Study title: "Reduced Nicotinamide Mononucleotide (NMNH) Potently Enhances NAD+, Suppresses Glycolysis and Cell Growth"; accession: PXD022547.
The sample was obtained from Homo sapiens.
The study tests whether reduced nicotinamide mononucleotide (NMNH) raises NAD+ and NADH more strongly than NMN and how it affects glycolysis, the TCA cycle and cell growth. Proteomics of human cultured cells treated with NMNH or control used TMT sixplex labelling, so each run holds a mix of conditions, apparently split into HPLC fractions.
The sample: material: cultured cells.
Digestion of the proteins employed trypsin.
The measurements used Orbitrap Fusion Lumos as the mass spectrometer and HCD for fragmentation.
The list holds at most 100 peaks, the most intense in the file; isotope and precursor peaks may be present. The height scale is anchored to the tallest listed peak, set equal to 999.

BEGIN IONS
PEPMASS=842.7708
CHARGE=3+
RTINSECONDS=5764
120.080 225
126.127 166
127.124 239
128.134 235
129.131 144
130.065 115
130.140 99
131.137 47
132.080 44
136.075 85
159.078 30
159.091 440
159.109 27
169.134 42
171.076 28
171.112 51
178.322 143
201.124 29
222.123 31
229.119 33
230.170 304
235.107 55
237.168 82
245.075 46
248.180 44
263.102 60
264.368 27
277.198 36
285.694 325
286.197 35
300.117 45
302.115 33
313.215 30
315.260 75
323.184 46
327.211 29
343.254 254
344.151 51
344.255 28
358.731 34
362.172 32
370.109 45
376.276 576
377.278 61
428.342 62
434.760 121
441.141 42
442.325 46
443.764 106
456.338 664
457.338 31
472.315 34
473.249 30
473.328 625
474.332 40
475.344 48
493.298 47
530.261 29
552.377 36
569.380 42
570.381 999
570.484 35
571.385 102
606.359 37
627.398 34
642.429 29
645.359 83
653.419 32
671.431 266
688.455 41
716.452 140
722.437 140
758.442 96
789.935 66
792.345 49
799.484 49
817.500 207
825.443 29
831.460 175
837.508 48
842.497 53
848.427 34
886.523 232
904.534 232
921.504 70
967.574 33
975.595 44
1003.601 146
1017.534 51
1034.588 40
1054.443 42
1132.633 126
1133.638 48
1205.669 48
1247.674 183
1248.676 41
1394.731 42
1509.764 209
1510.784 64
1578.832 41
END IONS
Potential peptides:
- [TMT6plex]-LIPYTSVEDFDWC[Carbamidomethyl]TPPK[TMT6plex] 99%
Precursor error: -0.5 ppm
Cleavages seen: 15 of 16
Protein: Structural maintenance of chromosomes flexible hinge domain-containing protein 1 (SMCHD1, A6NHR9)
Taxon: Homo sapiens
Measured neutral mass: 2525.291 Da
Residues whose order the peaks leave open: P3-Y4
Marked peaks: 376.276 is y(1), 473.328 is y(2), 237.168 is y(2)++, 570.381 is y(3), 285.694 is y(3)++, 671.431 is y(4), 831.460 is y(5), 1017.534 is y(6), 343.254 is b(1), 456.338 is b(2), 716.452 is b(4), 817.500 is b(5), 904.534 is b(6), 1003.601 is b(7), 1132.633 is b(8), 1247.674 is b(9), 1394.731 is b(10), 1509.764 is b(11), 653.419 is y(4)-H2O, 327.211 is y(4)-H2O++, 799.484 is b(5)-H2O, 886.523 is b(6)-H2O, 315.260 is a(1), 428.342 is a(2), 688.455 is a(4), 201.124 is int VE-CO, 229.119 is int VE, 235.107 is int DF-CO, 245.075 is int ED, 263.102 is int DF, 302.115 is int DW, 362.172 is int PYT, 120.080 is imm(F), 136.075 is imm(Y), 159.091 is imm(W), 230.170 is tag ion, 126.127 is reporter ion, 127.124 is reporter ion, 128.134 is reporter ion, 129.131 is reporter ion, 130.140 is reporter ion, 131.137 is reporter ion, 286.197 is y(3)++ iso1, 344.255 is b(1) iso1, 377.278 is y(1) iso1, 457.338 is b(2) iso1, 474.332 is y(2) iso1, 571.385 is y(3) iso1, 1133.638 is b(8) iso1, 1248.676 is b(9) iso1